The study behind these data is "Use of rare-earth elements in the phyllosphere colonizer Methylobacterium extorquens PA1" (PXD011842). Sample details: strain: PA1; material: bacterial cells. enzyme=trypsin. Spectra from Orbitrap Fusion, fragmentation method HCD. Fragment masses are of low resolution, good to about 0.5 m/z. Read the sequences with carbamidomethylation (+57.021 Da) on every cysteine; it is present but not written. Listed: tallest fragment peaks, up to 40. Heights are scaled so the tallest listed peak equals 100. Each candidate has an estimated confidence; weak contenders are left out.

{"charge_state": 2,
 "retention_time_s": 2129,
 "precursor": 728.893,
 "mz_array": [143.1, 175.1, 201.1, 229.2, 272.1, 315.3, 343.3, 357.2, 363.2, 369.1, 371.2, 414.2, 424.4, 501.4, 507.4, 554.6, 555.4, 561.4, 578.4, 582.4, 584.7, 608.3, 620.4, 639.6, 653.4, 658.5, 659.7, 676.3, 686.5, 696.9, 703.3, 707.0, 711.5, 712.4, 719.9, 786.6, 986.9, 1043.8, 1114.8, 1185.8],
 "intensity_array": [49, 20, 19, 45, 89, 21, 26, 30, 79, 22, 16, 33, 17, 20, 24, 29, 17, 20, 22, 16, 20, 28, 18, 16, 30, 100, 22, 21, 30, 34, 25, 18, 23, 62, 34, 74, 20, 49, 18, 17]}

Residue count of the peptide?
A total of 15 residues.

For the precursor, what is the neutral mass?
Take the m/z, subtract 1.00728, multiply what remains by 2, and you get 1455.771 Da.

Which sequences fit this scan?
AAEAAGTVQPVVSTR (prob. 0.99)

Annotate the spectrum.
175.1 (y1); 363.2 (y3); 561.4 (y5); 658.5 (y6); 786.6 (y7); 1043.8 (y10); 1114.8 (y11); 1185.8 (y12); 143.1 (b2); 272.1 (b3); 343.3 (b4); 414.2 (b5); 653.4 (b8-H2O); 315.3 (a4); 719.9 (p-H2O++); 659.7 (y6 13C)

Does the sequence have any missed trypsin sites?
Missed cleavages: none.

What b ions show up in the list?
b2, b3, b4 and b5.

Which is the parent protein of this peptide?
LuxR family transcriptional regulator (BK022_09040, A0A1S1P6I7), residues 22 to 36; it is shared, with other genes numbering 1.

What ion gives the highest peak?
m/z 658.5 is due to y6, that is, the last 6 residues (PVVSTR), charge 1+.